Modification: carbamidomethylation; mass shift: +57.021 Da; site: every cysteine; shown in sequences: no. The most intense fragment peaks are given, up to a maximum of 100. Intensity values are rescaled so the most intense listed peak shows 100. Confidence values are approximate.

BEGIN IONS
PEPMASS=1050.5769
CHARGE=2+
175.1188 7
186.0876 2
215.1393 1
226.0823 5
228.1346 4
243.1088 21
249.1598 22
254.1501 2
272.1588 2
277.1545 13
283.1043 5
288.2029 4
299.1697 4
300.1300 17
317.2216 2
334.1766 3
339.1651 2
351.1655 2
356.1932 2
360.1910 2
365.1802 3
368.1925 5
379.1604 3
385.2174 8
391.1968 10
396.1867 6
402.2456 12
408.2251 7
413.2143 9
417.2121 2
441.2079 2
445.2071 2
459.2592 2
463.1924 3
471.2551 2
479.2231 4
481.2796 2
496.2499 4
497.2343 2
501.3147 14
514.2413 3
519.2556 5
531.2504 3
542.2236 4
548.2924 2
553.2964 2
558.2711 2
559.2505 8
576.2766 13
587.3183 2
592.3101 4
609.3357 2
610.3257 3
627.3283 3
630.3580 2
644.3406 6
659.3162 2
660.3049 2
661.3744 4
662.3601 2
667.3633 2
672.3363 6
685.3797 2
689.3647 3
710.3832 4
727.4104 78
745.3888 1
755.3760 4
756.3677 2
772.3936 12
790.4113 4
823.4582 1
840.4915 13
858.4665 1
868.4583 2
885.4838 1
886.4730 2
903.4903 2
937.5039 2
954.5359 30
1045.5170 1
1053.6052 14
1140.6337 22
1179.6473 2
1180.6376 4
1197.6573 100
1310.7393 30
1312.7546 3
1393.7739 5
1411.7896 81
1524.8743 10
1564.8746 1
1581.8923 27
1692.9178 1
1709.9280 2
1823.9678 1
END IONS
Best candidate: YINQGITLGSVNLPEVNLR
Match probability: 99%
Calculated mass: 2099.1375 Da
Precursor mass error: +0.8 ppm
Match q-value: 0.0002
Organism: Verticillium dahliae
Precursor neutral mass: 2099.139 Da
Interpreted peaks:
y11	1197.6573
y13	1411.7896
y6	727.4104
y8	954.5359
y12	1310.7393
y15	1581.8923
y10	1140.6337
a2	249.1598
int NQ	243.1088
int NQG	300.1300
y9	1053.6052
y4	501.3147
b2	277.1545
y7	840.4915
b5	576.2766
b7-H2O	772.3936
y3	402.2456
y14	1524.8743
b3	391.1968
int INQG	413.2143
y3-NH3	385.2174
b5-NH3	559.2505
y1	175.1188
b6-NH3	672.3363
b4	519.2556
y13-H2O	1393.7739
y11-NH3	1180.6376
y6-NH3	710.3832
int QGI	299.1697
y2	288.2029
int IN	228.1346
b7	790.4113
b6	689.3647
int PEVNL	553.2964
int INQ	356.1932
y5	630.3580
int GIT	272.1588
b8-NH3	886.4730
y11-H2O	1179.6473
b8	903.4903
int GIT-H2O	254.1501
b5-H2O	558.2711
int QG	186.0876
y8-NH3	937.5039
int IT	215.1393
y15-NH3	1564.8746
b8-H2O	885.4838
y16-NH3	1692.9178

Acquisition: This one is from Verticillium dahliae JR2. Sample details: strain: JR2; material: mycelium; medium: potato dextrose medium; time: 5 days growth; extract: GFP-Trap pull-down eluate. Enzymatic digestion was performed using trypsin. These spectra were measured on Q Exactive HF. The peak lists were processed by MaxQuant, which moves fragments of known charge to their 1+ m/z.